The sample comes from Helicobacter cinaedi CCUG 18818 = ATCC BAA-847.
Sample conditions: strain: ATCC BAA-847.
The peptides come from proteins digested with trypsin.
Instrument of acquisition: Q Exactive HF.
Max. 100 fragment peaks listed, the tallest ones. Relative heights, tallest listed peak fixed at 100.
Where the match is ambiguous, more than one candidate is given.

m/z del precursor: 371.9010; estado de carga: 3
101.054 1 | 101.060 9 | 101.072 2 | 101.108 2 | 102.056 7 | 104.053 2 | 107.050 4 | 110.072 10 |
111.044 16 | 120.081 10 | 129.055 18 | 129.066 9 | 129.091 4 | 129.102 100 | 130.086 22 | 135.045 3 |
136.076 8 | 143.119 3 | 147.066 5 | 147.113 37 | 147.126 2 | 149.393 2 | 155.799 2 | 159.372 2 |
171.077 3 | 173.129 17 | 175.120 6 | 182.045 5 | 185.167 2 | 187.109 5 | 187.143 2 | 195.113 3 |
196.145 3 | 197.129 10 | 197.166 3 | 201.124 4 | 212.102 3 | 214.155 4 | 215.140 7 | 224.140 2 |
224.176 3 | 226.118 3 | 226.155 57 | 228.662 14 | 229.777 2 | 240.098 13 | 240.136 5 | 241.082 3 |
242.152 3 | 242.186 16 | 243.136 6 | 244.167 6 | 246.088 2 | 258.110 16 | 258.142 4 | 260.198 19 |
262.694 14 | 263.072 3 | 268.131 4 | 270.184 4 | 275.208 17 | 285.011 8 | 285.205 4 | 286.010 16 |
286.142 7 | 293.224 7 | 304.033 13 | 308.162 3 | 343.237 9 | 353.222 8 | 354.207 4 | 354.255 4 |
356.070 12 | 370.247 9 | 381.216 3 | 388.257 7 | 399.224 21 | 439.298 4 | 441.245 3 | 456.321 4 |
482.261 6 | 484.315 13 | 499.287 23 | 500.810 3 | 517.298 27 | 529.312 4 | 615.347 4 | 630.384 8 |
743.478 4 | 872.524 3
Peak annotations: 101.072 [imm(Q)], 101.108 [imm(K)], 102.056 [imm(E)], 129.102 [y1-18], 130.086 [y1-17], 147.113 [y1], 224.176 [b2-18], 242.186 [b2], 260.198 [y2], 343.237 [a3], 353.222 [b3-18], 354.207 [b3-17], 370.247 [y3-18], 388.257 [y3], 456.321 [a4], 484.315 [b4], 499.287 [y4-18], 500.810 [y8^2], 517.298 [y4], 630.384 [y5], 743.478 [y6], 872.524 [y7]
Rank 1: LKEILEQIK
Chance of being right: 99%
Modifications: none | Molecular formula: C51H92N12O15 | Calculated monoisotopic mass: 1112.6805 Da | Mass error: +0.6 ppm | Intensity explained: 41% | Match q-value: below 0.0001 | Order taken from the database: none